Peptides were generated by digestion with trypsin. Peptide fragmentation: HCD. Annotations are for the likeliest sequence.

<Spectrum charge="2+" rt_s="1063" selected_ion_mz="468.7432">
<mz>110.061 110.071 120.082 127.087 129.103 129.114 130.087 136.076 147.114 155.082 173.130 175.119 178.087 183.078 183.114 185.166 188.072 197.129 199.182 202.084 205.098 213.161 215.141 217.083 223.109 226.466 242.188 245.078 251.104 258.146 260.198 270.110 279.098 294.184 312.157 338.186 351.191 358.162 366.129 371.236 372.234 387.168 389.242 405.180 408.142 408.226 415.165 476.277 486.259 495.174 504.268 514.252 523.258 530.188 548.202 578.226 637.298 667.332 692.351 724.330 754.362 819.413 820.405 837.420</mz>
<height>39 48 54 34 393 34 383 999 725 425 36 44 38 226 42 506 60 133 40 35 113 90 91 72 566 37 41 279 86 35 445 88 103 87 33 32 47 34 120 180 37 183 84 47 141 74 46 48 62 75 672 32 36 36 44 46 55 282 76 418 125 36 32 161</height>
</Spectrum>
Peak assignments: {"147.114": "y1", "294.184": "y2", "408.226": "y3", "523.258": "y4", "637.298": "y5", "724.330": "y6", "837.420": "y7", "213.161": "b2", "129.103": "y1-H2O", "130.087": "y1-NH3", "185.166": "a2", "120.082": "imm F"}
Sequence: VLSNDNFK
Estimated confidence: 99%
Elemental formula: C41H65N11O14
Matched intensity: 31%
Bonds covered: 7 of 7
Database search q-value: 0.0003